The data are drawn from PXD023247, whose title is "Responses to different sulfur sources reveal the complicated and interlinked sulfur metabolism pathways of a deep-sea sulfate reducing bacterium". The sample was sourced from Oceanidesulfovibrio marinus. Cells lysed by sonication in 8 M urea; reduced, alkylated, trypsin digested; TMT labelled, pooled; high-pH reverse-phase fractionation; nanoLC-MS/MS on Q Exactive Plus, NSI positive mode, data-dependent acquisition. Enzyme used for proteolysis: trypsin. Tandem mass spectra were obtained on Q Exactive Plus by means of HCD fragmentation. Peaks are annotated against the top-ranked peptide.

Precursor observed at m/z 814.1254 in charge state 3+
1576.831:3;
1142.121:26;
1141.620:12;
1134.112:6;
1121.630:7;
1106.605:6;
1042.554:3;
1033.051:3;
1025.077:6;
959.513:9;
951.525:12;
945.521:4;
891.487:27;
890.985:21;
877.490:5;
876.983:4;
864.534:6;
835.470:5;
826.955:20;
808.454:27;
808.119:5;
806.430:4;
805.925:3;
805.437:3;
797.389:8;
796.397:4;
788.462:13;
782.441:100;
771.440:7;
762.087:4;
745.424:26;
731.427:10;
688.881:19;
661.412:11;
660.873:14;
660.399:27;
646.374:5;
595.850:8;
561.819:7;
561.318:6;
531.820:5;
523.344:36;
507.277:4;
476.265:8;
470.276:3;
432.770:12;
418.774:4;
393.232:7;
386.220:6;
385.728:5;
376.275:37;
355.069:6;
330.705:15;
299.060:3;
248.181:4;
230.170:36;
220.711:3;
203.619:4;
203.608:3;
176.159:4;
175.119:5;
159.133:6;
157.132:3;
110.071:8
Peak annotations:
mz,ion
376.275,y1
523.344,y2
660.399,y3
330.705,y3^2
788.462,y4
951.525,y5
476.265,y5^2
1121.630,y7
561.318,y7^2
1576.831,y11
393.232,b1
507.277,b2
864.534,b3
432.770,b3^2
531.820,b5^2
595.850,b6^2
688.881,b8^2
745.424,b9^2
826.955,b10^2
890.985,b11^2
959.513,b12^2
1033.051,b13^2
771.440,y4-NH3
386.220,y4-NH3^2
808.119,p-H2O^3
808.454,p-NH3^3
110.071,imm(H)
230.170,tag ion
561.819,y7^2 M+1
891.487,b11^2 M+1
ID: [TMT6plex]-YNK[TMT6plex]PTQEGLYQHFK[TMT6plex]
Certainty: confident, 99%
Protein's organism: Oceanidesulfovibrio marinus